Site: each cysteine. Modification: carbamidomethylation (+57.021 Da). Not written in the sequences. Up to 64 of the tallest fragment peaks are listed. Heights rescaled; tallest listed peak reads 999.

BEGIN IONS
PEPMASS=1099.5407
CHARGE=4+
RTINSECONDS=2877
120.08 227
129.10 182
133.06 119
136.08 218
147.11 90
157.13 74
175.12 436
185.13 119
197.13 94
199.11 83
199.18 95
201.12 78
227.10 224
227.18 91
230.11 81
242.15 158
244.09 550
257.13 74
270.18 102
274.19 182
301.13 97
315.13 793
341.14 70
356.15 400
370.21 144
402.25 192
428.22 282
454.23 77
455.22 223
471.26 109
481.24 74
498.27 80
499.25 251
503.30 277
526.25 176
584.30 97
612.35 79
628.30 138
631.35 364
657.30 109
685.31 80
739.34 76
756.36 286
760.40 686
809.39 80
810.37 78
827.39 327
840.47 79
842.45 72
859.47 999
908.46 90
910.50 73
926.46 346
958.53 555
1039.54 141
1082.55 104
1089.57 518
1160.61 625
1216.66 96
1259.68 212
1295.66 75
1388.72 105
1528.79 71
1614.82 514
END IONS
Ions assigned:
  175.12 y1 +R
  274.19 y2 +V
  402.25 y3 +Q
  503.30 y4 +T
  631.35 y5 +Q
  760.40 y6 +E
  859.47 y7 +V
  958.53 y8 +V
  1089.57 y9 +M
  1160.61 y10 +A
  1259.68 y11 +V
  1388.72 y12 +E
  244.09 b2 +DQ
  315.13 b3 +A
  428.22 b4 +L
  499.25 b5 +A
  756.36 b8 +EGA
  827.39 b9 +A
  926.46 b10 +V
  1039.54 b11 +I
  1295.66 b13 +QQ
  471.26 y8-17^2
  481.24 b5-18
  809.39 b9-18
  908.46 b10-18
  157.13 int AL-28
  185.13 int AL
  230.11 int QT
  242.15 int IQ
  257.13 int QQ
  370.21 int IQQ
  498.27 int QQLQ
Top candidate: DQALAEGAAVIQQLQTQLQNCQNNQP[+15.9949]EEVAMVVEQTQVR
Estimated confidence: very strong
Mods: oxidation on P26
Formula: C181H300N56O67S2
Error: +2.4 ppm
Intensity explained: 68%
Neutral mass: 4394.134 Da
Order taken from the database: D1-Q2, E6-A8, L14-E27

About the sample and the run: The peptides result from digestion with trypsin. MS2 spectra: HCD, acquired on Q Exactive HF.